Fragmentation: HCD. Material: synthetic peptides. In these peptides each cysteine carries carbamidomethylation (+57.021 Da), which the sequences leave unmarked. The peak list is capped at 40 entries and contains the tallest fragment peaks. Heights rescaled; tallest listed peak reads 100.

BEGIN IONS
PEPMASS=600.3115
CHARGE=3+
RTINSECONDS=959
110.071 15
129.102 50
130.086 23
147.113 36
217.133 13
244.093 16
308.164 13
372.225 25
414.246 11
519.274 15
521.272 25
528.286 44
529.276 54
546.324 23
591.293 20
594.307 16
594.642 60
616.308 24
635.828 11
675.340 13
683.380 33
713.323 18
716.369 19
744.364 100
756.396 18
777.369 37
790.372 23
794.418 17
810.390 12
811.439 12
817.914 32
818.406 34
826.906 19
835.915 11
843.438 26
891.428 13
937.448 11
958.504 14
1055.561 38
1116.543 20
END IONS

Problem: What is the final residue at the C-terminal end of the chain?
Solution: K, that is, lysine.

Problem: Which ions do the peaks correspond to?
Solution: imm. H = 110.071 | y1-H2O+ = 129.102 | y1-NH3+ = 130.086 | y1+ = 147.113 | b4+ = 414.246 | y9-H2O++ = 519.274 | y9++ = 528.286 | b5+ = 529.276 | y5+ = 546.324 | precursor-H2O+++ = 594.307 | precursor-NH3+++ = 594.642 | b6+ = 616.308 | y11++ = 635.828 | y6+ = 683.380 | b13++ = 713.323 | a7+ = 716.369 | b7+ = 744.364 | b14++ = 777.369 | y7-NH3+ = 794.418 | y7+ = 811.439 | b15-H2O++ = 817.914 | b15-NH3++ = 818.406 | b15++ = 826.906 | y8+ = 958.504 | y9+ = 1055.561 | b10+ = 1116.543

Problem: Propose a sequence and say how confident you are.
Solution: RVSADSQPFQHGDKVK
Certainty: very strong

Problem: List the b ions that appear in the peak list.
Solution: b4, b5, b6, b7, b10, b13, b14 and b15.

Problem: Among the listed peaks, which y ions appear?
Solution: y1, y5, y6, y7, y8, y9 and y11.

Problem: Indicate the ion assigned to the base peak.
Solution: The peak at m/z 744.364 belongs to b7+, i.e. the first 7 residues (RVSADSQ), charge 1+.

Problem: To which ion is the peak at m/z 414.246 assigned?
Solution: The peak at m/z 414.246 is the ion b4+, which here means the first 4 residues (RVSA), charge 1+.